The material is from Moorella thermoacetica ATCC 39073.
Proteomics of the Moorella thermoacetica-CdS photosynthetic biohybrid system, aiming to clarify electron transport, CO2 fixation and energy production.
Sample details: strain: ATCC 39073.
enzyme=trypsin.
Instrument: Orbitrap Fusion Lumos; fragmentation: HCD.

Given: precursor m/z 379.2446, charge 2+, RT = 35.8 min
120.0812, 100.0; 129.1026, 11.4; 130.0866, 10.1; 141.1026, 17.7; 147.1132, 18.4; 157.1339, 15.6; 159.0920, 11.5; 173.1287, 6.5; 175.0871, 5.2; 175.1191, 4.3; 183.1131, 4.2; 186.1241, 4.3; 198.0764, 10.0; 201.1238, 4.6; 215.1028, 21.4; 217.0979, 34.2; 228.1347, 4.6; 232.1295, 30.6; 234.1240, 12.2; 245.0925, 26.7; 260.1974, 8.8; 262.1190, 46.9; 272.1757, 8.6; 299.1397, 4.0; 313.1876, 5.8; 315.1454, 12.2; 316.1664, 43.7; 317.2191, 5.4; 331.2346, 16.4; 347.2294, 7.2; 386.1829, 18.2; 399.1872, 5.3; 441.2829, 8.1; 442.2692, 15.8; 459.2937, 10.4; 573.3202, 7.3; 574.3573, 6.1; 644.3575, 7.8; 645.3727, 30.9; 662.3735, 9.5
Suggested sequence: EVLVGLK
Conf.: probable, 90%
Mass error: +0.1 ppm
Cleavages seen: 3 of 6
Protein: Prephenate dehydratase (pheA, Q2RIU2)
Position in protein: 252-258
Species: Moorella thermoacetica
What each peak is: 147.1132 y1+ | 260.1974 y2+ | 317.2191 y3+ | 129.1026 y1-H2O+ | 130.0866 y1-NH3+ | 201.1238 a2+